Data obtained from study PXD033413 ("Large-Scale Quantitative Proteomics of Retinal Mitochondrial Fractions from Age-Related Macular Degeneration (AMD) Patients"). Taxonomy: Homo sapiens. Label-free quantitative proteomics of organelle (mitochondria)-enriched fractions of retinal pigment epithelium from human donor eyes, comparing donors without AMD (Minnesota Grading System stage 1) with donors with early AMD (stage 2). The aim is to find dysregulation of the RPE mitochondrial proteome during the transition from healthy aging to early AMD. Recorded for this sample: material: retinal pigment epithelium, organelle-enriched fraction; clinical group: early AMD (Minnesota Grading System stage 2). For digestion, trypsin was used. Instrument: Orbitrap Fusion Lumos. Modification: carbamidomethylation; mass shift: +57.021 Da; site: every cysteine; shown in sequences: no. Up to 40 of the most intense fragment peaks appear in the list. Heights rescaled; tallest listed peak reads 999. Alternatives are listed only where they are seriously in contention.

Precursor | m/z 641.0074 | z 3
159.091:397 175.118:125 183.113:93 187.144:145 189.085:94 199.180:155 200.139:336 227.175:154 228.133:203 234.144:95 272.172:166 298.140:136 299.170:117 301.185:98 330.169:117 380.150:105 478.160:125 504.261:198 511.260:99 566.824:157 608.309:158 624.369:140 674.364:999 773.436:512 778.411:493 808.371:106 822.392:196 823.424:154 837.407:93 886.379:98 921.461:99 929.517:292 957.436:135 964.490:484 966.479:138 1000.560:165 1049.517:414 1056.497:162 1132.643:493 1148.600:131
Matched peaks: y6 (674.364), y7 (773.436), b11 (1049.517), y9 (929.517), int(VAG) (228.133), y4 (504.261), b8 (822.392), y2 (272.172), y10 (1000.560), b12 (1148.600), y1 (175.118), b9 (921.461)
Rank 1: IGLHSGPCVAGVVGLTMPR (prob. 0.99)
Modifications: only the fixed ones; Share of listed intensity explained: 41%; Bond coverage: 9 of 18; From protein: Retinal guanylyl cyclase 1 (GUCY2D, Q02846); Protein positions: 977-995; Protein's organism: Homo sapiens; Observed mass: 1920.000 Da; Order not shown by the fragments: I1-C8, G14-L15, T16-M17